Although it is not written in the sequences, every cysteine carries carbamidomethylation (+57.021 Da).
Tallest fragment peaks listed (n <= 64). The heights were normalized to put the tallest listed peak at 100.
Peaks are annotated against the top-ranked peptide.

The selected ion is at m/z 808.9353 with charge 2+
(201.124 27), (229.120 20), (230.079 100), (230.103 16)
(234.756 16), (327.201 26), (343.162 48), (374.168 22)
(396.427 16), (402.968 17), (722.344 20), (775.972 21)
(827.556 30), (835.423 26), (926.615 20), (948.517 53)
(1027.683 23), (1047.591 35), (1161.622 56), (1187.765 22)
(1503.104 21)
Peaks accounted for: 722.344 = y6, 835.423 = y7 +I, 948.517 = y8 +I, 1047.591 = y9 +V, 1161.622 = y10 +N, 230.079 = b2 +DN, 343.162 = b3 +I, 201.124 = int IS
Leading candidate: DNIINVIISDEIMK
Confidence: 99%
Elemental formula: C70H121N17O24S
Calculated mass: 1615.8491 Da
Precursor error: +4.3 ppm
Explained intensity: 57%
Order not fixed by the main ion series: D1-N2, S9-K14

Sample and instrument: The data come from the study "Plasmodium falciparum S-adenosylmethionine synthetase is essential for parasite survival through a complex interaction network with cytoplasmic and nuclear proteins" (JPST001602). The sample: organism: Plasmodium falciparum; strain: NF54; extract: streptavidin pull-down of biotinylated proteins; method: nanoLC-MS/MS Orbitrap Exploris 480 DDA positive mode. The proteins were cleaved with trypsin. These are HCD spectra.